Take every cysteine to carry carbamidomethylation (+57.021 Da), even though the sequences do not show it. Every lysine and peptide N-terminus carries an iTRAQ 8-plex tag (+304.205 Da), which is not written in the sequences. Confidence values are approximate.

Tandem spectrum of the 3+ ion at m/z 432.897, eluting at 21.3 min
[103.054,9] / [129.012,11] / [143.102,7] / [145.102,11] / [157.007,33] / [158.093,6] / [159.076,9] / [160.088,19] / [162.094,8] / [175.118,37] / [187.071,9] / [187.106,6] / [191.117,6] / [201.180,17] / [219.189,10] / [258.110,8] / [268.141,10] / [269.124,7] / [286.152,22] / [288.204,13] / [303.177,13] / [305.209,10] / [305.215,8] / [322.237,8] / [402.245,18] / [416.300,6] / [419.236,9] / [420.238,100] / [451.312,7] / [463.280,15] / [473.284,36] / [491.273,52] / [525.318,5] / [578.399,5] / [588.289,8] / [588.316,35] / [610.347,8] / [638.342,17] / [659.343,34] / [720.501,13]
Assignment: DAFADAVQR (99%)
Mods: only the fixed ones; Chemical formula: C49[13C]7H89N16[15N]O18; Monoisotopic mass: 1295.6777 Da; Explained intensity: 63%; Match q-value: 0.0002; From protein: Far upstream element-binding protein 2 (Khsrp, Q3U0V1); Residues: 73-81; Protein's organism: Mus musculus; Observed mass: 1295.669 Da
Peak annotations: 420.238 is b1; 491.273 is b2; 175.118 is y1; 473.284 is y4; 588.316 is y5; 659.343 is y6; 286.152 is y2-NH3; 402.245 is y3; 638.342 is b3; 463.280 is a2; 303.177 is y2; 305.209 is cleaved tag; 187.071 is int. AD; 159.076 is int. AD-CO; 610.347 is a3; 158.093 is y1-NH3

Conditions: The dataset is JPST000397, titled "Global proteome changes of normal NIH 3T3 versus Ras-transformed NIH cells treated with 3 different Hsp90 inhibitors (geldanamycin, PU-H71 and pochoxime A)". In terms of species, the sample is from Mus musculus. Recorded for this sample: material: cultured fibroblast cells; time: 24 h treatment; medium: DMEM with 10% fetal bovine serum; mixed in run: normal NIH-3T3 and Ras-transformed NIH-3T3 cells treated with vehicle (DMSO), geldanamycin, PU-H71 or pochoxime A. Proteolytic enzyme: trypsin. Mass spectrometer: TripleTOF 5600.